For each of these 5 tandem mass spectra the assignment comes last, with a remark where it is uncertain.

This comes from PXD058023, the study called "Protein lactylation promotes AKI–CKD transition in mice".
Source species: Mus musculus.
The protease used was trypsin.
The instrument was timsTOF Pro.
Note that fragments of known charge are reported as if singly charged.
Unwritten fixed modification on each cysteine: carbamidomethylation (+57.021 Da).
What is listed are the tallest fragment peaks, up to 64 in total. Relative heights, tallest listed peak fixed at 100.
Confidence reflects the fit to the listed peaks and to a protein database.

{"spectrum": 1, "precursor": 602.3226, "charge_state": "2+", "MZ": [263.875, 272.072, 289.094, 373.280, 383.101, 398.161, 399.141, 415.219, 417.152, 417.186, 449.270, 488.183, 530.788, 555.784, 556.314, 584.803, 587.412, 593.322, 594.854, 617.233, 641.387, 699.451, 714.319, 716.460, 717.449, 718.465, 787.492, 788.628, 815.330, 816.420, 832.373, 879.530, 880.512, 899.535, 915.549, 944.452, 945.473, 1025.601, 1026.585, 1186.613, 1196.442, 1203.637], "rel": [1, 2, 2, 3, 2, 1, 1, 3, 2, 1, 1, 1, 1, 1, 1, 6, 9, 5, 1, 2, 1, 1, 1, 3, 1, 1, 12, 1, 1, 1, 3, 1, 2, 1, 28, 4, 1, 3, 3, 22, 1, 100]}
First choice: CQQAEK(hib)ILK, probable
Calculated mass: 1202.6329 Da
Marked peaks:
- b(2)-NH3, 272.072
- b(2), 289.094
- y(3), 373.280
- b(3)-H2O, 399.141
- int AEK(hib), 415.219
- b(3), 417.152
- y(7)-H2O^2+, 449.270
- b(4), 488.183
- y(4), 587.412
- precursor-H2O^2+, 593.322
- b(5), 617.233
- y(5), 716.460
- y(6), 787.492
- y(7), 915.549
- b(7), 944.452
- y(8)-H2O, 1025.601
- y(8)-NH3, 1026.585
- precursor, 1203.637

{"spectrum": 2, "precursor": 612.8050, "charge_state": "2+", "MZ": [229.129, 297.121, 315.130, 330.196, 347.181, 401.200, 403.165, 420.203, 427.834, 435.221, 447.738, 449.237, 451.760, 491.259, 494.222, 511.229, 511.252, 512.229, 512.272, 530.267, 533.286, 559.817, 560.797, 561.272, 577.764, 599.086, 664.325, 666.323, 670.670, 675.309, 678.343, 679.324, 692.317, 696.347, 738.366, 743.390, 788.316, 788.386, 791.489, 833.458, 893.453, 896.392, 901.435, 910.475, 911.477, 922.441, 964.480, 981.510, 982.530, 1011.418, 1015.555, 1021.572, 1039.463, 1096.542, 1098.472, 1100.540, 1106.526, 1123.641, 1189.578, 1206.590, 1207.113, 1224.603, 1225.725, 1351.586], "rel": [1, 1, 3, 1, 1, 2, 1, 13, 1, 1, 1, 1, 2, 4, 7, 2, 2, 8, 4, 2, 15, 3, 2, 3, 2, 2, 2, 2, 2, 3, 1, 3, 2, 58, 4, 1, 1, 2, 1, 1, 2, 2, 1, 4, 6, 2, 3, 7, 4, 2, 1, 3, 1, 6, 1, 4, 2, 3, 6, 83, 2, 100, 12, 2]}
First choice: QDAK(hib)YLNMR, probable
Calculated mass: 1223.5969 Da
Marked peaks:
- b(3)-H2O, 297.121
- b(3), 315.130
- int DAK(hib), 401.200
- y(3), 420.203
- int AK(hib)Y, 449.237
- y(7)^2+, 491.259
- b(4)-H2O, 511.252
- b(4)-NH3, 512.229
- y(4), 533.286
- a(5), 664.325
- b(5)-NH3, 675.309
- y(5)-NH3, 679.324
- b(5), 692.317
- y(5), 696.347
- b(6)-NH3, 788.386
- y(6)-NH3, 893.453
- b(7)-H2O, 901.435
- y(6), 910.475
- y(7)-NH3, 964.480
- y(7), 981.510
- y(8), 1096.542
- precursor, 1224.603

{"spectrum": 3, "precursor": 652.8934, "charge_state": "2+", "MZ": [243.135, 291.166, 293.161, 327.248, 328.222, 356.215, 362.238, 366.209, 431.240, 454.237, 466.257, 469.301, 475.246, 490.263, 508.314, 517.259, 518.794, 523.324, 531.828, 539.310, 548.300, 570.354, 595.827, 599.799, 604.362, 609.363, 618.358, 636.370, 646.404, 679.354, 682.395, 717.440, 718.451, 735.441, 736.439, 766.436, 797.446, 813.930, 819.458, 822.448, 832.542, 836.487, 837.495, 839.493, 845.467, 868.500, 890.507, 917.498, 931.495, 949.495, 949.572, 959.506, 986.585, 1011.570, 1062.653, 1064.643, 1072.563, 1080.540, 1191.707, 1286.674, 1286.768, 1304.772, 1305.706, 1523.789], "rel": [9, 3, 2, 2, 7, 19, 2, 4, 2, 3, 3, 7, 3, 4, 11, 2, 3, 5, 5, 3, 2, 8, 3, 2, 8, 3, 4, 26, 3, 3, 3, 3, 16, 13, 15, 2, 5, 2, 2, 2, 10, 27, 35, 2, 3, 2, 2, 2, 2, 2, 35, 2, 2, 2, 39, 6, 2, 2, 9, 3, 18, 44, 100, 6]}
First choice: LEILTVQFK(hib)K, favoured or LEILTVQFKK(hib), outside chance
Too few site-determining ions to place the modification firmly.
Marked peaks, assuming the first:
- b(2), 243.135
- a(3), 328.222
- b(3), 356.215
- b(4), 469.301
- int QFK(hib), 490.263
- y(3), 508.314
- y(8)-NH3^2+, 523.324
- y(8)^2+, 531.828
- b(5), 570.354
- y(4)-H2O, 618.358
- y(4), 636.370
- y(5), 735.441
- y(6)-NH3, 819.458
- y(6), 836.487
- y(7), 949.572
- y(8), 1062.653
- y(9), 1191.707

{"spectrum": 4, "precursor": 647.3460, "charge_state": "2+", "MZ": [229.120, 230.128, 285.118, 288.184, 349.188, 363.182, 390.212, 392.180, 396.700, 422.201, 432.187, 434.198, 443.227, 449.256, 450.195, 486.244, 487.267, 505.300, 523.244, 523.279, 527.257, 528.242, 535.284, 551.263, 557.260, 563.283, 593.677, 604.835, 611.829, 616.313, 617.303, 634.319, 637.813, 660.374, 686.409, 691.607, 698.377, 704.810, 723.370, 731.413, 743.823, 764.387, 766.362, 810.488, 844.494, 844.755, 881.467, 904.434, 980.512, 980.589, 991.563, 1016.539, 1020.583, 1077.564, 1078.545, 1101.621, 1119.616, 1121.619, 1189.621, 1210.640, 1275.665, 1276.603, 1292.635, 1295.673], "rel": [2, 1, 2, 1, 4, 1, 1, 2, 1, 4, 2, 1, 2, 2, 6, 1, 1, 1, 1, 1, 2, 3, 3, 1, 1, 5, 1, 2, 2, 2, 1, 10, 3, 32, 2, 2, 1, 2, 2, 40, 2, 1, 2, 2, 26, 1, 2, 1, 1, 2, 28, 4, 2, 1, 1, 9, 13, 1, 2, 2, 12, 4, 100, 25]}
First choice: SSQFLAPK(hib)AMK, probable
Calculated mass: 1292.6799 Da
Marked peaks:
- b(3)-H2O, 285.118
- y(3), 349.188
- a(4), 422.201
- b(4)-H2O, 432.187
- b(4), 450.195
- a(5), 535.284
- b(5), 563.283
- b(6)-H2O, 616.313
- b(6), 634.319
- y(5), 660.374
- y(6), 731.413
- y(7), 844.494
- y(8), 991.563
- b(9), 1016.539
- y(9), 1119.616
- y(10)-NH3, 1189.621

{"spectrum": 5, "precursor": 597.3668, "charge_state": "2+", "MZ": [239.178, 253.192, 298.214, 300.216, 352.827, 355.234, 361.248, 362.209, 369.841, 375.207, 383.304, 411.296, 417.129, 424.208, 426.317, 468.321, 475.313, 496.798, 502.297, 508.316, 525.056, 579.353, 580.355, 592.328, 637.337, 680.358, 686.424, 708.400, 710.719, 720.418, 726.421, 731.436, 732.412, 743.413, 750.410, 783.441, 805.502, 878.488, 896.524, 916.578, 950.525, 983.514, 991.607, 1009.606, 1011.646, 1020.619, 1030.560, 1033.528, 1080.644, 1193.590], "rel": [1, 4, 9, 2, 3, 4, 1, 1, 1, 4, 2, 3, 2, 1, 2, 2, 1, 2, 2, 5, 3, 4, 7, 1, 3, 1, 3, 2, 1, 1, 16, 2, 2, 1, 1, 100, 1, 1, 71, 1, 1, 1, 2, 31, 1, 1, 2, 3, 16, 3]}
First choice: IAILGFAFK(hib)K, probable
Calculated mass: 1192.7220 Da
Marked peaks:
- b(3), 298.214
- int AILG, 355.234
- y(2), 361.248
- int FK(hib), 362.209
- a(4), 383.304
- b(4), 411.296
- b(5), 468.321
- y(8)-NH3^2+, 496.798
- y(3), 508.316
- y(4), 579.353
- b(7), 686.424
- y(5), 726.421
- y(6), 783.441
- y(7), 896.524
- y(8), 1009.606
- y(9), 1080.644